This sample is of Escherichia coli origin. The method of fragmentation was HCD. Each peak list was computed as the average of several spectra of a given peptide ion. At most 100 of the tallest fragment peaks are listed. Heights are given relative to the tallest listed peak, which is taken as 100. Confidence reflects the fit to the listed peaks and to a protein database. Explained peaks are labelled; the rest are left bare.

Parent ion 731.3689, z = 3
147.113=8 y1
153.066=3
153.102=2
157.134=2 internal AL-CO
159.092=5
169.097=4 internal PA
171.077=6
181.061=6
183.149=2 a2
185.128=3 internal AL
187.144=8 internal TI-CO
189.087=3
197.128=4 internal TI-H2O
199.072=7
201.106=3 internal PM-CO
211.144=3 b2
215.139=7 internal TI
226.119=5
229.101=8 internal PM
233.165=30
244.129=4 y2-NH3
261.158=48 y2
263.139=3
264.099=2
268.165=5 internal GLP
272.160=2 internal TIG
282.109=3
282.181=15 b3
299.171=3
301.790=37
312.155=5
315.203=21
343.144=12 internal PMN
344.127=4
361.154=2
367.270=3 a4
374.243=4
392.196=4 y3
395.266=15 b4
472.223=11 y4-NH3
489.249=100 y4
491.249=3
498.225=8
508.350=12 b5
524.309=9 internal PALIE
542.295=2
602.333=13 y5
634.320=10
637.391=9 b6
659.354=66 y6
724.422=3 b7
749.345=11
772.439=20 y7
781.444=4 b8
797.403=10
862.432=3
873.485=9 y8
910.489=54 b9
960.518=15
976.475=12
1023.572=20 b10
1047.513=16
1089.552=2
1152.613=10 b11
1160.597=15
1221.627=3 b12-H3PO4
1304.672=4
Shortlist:
  IPALIESGELES(ph)TIGLPMNK (prob. 0.95)
Modified residues: phosphorylation on S12
Monoisotopic mass: 2191.0847 Da
Explained intensity: 66%
Protein's organism: Escherichia coli
Order not fixed by the main ion series: I1-P2